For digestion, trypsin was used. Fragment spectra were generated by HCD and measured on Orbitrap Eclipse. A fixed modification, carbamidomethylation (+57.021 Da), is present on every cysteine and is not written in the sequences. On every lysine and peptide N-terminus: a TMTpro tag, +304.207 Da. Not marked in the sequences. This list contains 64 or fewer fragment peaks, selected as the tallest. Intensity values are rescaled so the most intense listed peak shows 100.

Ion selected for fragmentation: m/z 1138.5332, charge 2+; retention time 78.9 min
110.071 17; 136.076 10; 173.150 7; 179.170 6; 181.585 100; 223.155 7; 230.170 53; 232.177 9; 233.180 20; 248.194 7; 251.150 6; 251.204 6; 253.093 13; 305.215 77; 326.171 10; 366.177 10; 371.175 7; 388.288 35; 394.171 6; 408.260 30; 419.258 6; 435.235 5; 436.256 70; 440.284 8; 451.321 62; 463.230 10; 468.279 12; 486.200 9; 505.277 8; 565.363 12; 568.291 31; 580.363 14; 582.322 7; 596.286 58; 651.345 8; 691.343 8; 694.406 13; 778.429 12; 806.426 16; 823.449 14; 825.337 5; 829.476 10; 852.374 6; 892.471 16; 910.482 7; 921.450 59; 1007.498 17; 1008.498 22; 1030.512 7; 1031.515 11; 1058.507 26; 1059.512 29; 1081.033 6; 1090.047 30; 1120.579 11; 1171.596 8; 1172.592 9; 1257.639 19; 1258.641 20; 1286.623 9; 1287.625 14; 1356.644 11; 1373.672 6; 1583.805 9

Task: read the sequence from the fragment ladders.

With a charge of 2+, the precursor at m/z 1138.5332 amounts to 2275.052 Da as a neutral molecule.

Starting from water plus a proton (19.018), the y series reads from the C-terminus:
y1 451.321: +432.303 = K(+304.21)
y2 580.363: +129.042 = E
y3 694.406: +114.043 = N
y4 823.449: +129.043 = E
Delta mass, final y ion to intact peptide (MH+): 1452.61 = an unresolved gap

Take a proton (1.007) as the start and read the b series from the N-terminus:
b1 436.256: +435.249 = M with the terminal +304.21
b2 596.286: +160.030 = C(+57.02)
b4 806.426: +210.140 = possibly L/I + P
b5 921.450: +115.024 = D
b6 1058.507: +137.057 = H
b7 1171.596: +113.089 = L/I
b8 1286.623: +115.027 = D

Between the cleavages of b 1286.623 and y 823.449, by the precursor mass: 166.99 = S(+79.97)

From these steps alone: MC{210.140}DHLDS[Phospho]ENEK. Each L may be isoleucine.

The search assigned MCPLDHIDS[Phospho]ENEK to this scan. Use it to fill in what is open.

Gap 210.140 -> PL (210.137)
The whole peptide comes to 2275.051 Da, against 2275.052 measured.

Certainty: 99%
Labelled peaks:
m/z 110.071: H immonium
m/z 223.155: internal HI-CO
m/z 251.150: internal HI
m/z 253.093: internal DH
m/z 305.215: whole tag
m/z 326.171: internal PLD
m/z 366.177: internal LDH
m/z 371.175: internal CPL
m/z 408.260: a1
m/z 436.256: b1
m/z 451.321: y1
m/z 463.230: internal PLDH
m/z 486.200: internal CPLD
m/z 568.291: a2
m/z 580.363: y2
m/z 596.286: b2
m/z 691.343: internal PLDHID
m/z 694.406: y3
m/z 778.429: a4
m/z 806.426: b4
m/z 823.449: y4
m/z 892.471: y5-H3PO4
m/z 921.450: b5
m/z 1007.498: y6-H3PO4
m/z 1008.498: y6-H3PO4 13C
m/z 1030.512: a6
m/z 1058.507: b6
m/z 1059.512: b6 13C
m/z 1120.579: y7-H3PO4
m/z 1171.596: b7
m/z 1172.592: b7 13C
m/z 1257.639: y8-H3PO4
m/z 1258.641: y8-H3PO4 13C
m/z 1286.623: b8